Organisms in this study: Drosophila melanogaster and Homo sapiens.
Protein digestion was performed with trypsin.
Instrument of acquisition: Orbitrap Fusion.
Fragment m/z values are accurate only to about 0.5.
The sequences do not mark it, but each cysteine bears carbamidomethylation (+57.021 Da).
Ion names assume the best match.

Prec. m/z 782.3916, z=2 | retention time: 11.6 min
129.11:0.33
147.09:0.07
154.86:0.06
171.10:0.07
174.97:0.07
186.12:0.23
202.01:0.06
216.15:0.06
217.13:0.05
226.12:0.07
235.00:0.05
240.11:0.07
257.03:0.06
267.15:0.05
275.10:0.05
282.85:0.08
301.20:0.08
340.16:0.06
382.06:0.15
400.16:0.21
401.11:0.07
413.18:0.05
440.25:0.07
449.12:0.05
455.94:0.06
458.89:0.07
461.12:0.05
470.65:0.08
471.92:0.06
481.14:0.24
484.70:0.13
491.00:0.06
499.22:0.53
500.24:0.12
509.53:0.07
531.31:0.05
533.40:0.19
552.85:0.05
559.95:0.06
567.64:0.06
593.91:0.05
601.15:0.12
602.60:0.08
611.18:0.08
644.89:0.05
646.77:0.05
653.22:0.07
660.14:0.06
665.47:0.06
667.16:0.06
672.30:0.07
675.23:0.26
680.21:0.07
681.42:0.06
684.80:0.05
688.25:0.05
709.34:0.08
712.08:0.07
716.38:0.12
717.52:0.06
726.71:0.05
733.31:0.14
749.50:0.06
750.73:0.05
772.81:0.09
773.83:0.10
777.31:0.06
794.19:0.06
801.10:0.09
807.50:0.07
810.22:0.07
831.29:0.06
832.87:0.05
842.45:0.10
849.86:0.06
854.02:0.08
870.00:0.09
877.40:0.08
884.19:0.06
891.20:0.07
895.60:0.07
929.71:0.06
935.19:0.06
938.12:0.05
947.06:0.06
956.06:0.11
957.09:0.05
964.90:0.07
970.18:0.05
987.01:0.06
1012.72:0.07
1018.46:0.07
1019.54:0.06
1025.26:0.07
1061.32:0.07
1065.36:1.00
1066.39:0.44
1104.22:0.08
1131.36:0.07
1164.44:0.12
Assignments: 174.97 is y(1)+ +R; 601.15 is y(5)+; 716.38 is y(6)+ +D; 484.70 is y(8)++ +HD; 1065.36 is y(9)+ +P; 533.40 is y(9)++; 1164.44 is y(10)+ +V; 675.23 is y(12)++ +GK; 400.16 is b(4)+; 499.22 is b(5)+ +V; 733.31 is b(7)+ +PH; 382.06 is b(4)-H2O+; 481.14 is b(5)-H2O+; 401.11 is b(4)+ 13C; 500.24 is b(5)+ 13C; 717.52 is y(6)+ 13C; 1066.39 is y(9)+ 13C
What it could be:
* VDGKVPHDDSPIER: 99%
Monoisotopic mass: 1562.7689 Da
Precursor error: -0.2 ppm
Explained intensity: 40%
Cleavages seen: 8 of 13
Source protein: Integrator complex subunit 6 (IntS6, Q9W485)
Position in protein: 187-200
Taxon: Drosophila melanogaster